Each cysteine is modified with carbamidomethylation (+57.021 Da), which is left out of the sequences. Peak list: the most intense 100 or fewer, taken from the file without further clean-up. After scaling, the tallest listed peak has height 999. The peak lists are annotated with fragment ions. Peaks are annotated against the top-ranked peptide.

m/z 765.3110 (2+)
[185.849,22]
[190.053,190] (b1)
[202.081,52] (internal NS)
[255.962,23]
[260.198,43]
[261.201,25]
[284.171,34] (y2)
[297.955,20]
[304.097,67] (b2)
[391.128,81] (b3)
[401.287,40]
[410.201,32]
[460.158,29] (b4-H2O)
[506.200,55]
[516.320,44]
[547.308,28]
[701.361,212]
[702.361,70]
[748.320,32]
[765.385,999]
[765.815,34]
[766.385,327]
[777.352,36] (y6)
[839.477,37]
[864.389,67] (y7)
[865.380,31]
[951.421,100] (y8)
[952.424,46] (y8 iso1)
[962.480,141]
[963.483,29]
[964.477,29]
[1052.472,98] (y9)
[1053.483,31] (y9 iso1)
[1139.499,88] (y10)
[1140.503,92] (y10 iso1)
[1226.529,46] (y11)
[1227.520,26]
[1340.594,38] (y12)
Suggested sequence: (ac)-M(ox)NSSTSSSDQYHK (99%)
Formula: C60H92N18O27S
Theoretical neutral mass: 1528.6100 Da
Share of listed intensity explained: 32%
Order not fixed by the main ion series: S8-Y11, H12-K13

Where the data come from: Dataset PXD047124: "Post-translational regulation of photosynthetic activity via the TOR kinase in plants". Source species: Nicotiana benthamiana. The study asks how TOR kinase regulates the chloroplast ppGpp synthase RSH3. Proteomic runs in Nicotiana benthamiana leaves test proximity labelling of proteins by TurboID-LST8 against a TurboID-YFP control (with or without co-expressed RSH3-GFP, 30 min or 2 h biotin). They also map phosphosites on immunoprecipitated RSH3 N-terminal region-GFP after TOR inhibition with AZD-8055 or a mock control. Sample details: material: leaf; treatment: biotin labelling; time: 30 min; extract: streptavidin enrichment of biotinylated proteins. Proteolytic enzyme: trypsin. Setup: Q Exactive, HCD.